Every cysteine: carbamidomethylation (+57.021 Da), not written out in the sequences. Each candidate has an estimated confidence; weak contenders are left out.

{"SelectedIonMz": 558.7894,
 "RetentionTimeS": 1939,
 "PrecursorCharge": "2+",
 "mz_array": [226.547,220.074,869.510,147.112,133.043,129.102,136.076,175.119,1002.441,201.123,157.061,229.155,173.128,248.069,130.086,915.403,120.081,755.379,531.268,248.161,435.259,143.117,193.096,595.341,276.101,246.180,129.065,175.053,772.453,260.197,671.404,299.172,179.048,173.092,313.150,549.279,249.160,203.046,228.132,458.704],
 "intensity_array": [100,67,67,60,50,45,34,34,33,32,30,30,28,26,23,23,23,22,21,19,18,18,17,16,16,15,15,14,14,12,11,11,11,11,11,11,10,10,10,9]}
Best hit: CSPTNPLVTK 0.99
Modifications: only the fixed ones
Chemical formula: C47H81N13O16S
Theoretical neutral mass: 1115.5645 Da
Share of listed intensity explained: 40%
Bonds covered: 5 of 9
Source protein: Branched-chain amino acid ABC transporter substrate-binding protein (CBS1_07665, A0ABX5QSY0)
Location: 115-124
Protein's organism: Fervidobacterium changbaicum
Order taken from the database: C1-S2, N5-V8
Identified fragments:
129.102  y1-H2O
130.086  y1-NH3
133.043  a1
147.112  y1
220.074  a2
248.069  b2
248.161  y2
313.150  int PTN
435.259  y8²⁺
671.404  y6
772.453  y7
869.510  y8

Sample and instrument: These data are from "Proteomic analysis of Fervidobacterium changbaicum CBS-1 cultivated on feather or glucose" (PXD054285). The sample under study is from Fervidobacterium changbaicum. Sample conditions: strain: CBS-1; genome: CP026721. Enzymatic digestion was performed using trypsin. Measured on Orbitrap Exploris 480.